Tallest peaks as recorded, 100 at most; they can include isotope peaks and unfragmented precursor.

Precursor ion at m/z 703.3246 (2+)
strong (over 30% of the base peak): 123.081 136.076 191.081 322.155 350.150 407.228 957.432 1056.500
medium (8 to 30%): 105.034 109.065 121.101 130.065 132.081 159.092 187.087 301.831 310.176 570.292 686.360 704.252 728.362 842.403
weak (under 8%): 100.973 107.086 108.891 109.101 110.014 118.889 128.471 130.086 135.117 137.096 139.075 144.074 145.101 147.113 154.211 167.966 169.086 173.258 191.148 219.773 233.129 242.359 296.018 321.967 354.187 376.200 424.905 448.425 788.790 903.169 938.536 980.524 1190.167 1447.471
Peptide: YWVDNASYPYK
Confidence: almost certain
Theoretical neutral mass: 1404.6350 Da; Error: -0.3 ppm; Intensity explained: 56%; Precursor neutral mass: 1404.635 Da
Explained peaks: 130.086 (y1-NH3), 136.076 (imm(Y)), 147.113 (y1), 159.092 (imm(W)), 310.176 (y2), 322.155 (a2), 350.150 (b2), 407.228 (y3), 570.292 (y4), 728.362 (y6), 842.403 (y7), 957.432 (y8), 1056.500 (y9)

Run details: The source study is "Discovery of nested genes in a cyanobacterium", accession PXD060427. This sample is of Synechocystis sp. PCC 6803 origin. Conditions of this sample: strain: PCC 6803 wild type; material: cells; genotype: wild type carrying rhamnose-inducible FLAG-tagged protein plasmid; medium: CD medium, high-density cultivation; time: 24 h after rhamnose induction; extract: anti-FLAG co-immunoprecipitation eluate. Protein cleavage by trypsin. Which instrument? Q Exactive HF. Where isotope peaks gave a fragment's charge, it was converted to its singly charged m/z.